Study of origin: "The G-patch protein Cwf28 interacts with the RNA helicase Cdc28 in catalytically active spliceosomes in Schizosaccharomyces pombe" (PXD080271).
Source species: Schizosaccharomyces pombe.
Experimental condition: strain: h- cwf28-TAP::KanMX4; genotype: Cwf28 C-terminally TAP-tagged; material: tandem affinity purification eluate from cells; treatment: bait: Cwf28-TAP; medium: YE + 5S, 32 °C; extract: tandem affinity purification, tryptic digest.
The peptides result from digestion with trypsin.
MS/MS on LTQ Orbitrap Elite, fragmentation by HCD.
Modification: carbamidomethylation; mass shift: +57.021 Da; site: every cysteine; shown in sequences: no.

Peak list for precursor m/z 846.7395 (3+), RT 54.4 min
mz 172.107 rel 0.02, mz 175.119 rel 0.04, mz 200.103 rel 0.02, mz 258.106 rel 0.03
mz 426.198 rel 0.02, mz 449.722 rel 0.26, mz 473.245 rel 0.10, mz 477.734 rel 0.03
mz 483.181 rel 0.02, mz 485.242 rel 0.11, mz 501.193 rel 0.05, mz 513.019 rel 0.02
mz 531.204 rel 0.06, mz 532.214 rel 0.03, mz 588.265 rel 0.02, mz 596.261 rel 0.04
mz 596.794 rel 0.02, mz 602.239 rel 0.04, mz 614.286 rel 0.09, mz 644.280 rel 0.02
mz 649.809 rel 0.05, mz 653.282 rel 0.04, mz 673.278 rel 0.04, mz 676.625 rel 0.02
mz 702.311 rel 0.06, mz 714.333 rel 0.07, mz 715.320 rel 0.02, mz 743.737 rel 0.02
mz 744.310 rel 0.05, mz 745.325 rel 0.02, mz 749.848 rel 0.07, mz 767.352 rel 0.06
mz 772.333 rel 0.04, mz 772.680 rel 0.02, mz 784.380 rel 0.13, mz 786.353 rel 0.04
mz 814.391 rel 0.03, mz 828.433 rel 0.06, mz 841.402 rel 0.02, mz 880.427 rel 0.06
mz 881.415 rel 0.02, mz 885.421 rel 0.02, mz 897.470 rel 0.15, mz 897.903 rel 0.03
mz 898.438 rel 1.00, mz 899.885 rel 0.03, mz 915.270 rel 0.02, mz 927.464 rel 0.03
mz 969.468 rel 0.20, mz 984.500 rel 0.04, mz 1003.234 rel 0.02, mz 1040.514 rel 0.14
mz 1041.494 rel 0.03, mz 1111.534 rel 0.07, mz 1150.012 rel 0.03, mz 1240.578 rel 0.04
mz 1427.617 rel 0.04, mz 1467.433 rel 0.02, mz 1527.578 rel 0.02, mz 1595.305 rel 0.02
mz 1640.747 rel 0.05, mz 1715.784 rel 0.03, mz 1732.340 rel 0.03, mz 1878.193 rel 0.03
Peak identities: 898.438 y8, 449.722 y8(2+), 969.468 y9, 897.470 b8, 1040.514 y10, 784.380 b7, 485.242 y9(2+), 473.245 y4, 614.286 b5, 1111.534 y11, 880.427 b8-17, 702.311 y6, 767.352 b7-17, 501.193 b4, 1640.747 b17, 1240.578 y12, 175.119 y1, 596.261 b5-18, 653.282 b6-18, 984.500 b9, 258.106 internal-EQ, 483.181 b4-18, 881.415 y8-17, 426.198 internal-PVND, 588.265 y5
Sequence: ENEQLGLISGEGAEAAAPVNDPNSR
Probability correct: 99%
Molecular formula: C104H168N32O42 | Theoretical neutral mass: 2537.1994 Da | Precursor mass error: -1.1 ppm | Share of listed intensity explained: 69% | Protein: Pre-mRNA-splicing factor cdc5 (cdc5, P39964) | Location: 109-133 | Protein's organism: Schizosaccharomyces pombe | Order taken from the database: E1-Q4, G6-L7, G10-A13, P18-V19, P22-S24